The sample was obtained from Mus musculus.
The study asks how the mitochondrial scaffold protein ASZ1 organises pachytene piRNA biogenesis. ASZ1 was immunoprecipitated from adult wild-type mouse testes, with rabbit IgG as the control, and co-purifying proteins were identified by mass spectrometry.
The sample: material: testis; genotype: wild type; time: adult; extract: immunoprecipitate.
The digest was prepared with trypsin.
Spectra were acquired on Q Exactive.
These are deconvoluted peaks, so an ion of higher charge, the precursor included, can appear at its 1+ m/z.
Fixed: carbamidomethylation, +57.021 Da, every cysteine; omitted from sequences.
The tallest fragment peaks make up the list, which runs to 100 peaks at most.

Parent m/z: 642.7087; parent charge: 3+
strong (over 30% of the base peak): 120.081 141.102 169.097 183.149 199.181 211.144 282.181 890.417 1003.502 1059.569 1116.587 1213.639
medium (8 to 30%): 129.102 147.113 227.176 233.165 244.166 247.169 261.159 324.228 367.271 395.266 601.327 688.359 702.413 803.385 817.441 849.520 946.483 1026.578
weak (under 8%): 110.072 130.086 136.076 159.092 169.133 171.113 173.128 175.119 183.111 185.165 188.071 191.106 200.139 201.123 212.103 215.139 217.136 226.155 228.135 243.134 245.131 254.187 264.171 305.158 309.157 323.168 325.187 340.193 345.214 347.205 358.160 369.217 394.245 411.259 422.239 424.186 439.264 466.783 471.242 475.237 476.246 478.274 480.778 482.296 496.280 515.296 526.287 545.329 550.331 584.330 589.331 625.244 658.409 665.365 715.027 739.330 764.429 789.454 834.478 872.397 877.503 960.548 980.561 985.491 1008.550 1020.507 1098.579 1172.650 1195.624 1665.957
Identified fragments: 147.113 is y1, 244.166 is y2, 345.214 is y3, 545.329 is y5, 658.409 is y6, 789.454 is y7, 1665.957 is y15, 261.159 is b2, 129.102 is y1-H2O, 130.086 is y1-NH3, 226.155 is y2-H2O, 665.365 is b6-NH3, 233.165 is a2, 120.081 is imm F
Peptide: IFPPNIKDVLMISLTPK 0.85
Theoretical neutral mass: 1925.1060 Da
Share of listed intensity explained: 13%
Cleavages seen: 7 of 16
Neutral mass: 1925.104 Da
Stretches of unproven order: I1-F2, P3-L10, S13-L14